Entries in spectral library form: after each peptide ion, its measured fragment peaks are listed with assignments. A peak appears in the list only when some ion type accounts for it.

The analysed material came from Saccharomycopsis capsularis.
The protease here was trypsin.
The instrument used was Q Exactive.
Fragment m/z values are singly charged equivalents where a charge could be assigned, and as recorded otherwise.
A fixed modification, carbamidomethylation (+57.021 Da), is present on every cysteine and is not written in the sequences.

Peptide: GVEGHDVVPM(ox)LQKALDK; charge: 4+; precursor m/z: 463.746
110.071 = 12 imm H
129.102 = 100 a(2)
130.086 = 12 y(1)-NH3
147.112 = 18 y(1)
157.096 = 8 b(2)
439.154 = 3 int(EGHD)
510.232 = 3 b(10)-H2O²⁺
574.348 = 5 y(5)
595.240 = 4 b(6)
694.305 = 7 b(7)
702.408 = 3 y(6)
815.495 = 9 y(7)
995.580 = 7 y(9)-CH4SO
1059.581 = 18 y(9)
Confidence in the match: 0.99